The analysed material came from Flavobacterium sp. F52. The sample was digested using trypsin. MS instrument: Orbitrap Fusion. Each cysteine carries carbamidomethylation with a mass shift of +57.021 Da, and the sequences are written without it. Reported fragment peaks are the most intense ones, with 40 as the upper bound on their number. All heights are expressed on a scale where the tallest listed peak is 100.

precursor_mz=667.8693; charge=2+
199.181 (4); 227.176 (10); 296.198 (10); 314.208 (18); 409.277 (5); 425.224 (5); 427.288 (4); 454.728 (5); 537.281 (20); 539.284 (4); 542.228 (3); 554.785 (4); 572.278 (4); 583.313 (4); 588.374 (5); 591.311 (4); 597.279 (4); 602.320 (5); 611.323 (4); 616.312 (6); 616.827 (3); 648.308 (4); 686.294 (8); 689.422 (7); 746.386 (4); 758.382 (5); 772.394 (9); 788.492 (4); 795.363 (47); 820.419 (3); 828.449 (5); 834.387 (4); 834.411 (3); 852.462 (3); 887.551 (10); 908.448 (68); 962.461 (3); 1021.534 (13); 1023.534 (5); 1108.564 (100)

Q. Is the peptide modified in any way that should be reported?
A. No, none to report.

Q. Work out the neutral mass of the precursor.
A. 1333.724 Da, obtained as 2 × (m/z − 1.00728).

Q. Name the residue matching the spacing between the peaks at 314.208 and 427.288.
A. The step is 113.080; leucine or isoleucine (L/I) has residue mass 113.084 and matches it.

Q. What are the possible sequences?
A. LISLLEEWGFK
How sure: very high

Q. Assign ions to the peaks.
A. 199.181: a2+, 227.176: b2+, 296.198: b3-H2O+, 314.208: b3+, 409.277: b4-H2O+, 427.288: b4+, 454.728: y7++, 537.281: y4+, 554.785: y9++, 602.320: y10-H2O++, 611.323: y10++, 648.308: y5-H2O+, 795.363: y6+, 908.448: y7+, 1021.534: y8+, 1108.564: y9+

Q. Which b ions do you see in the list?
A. b2, b3 and b4.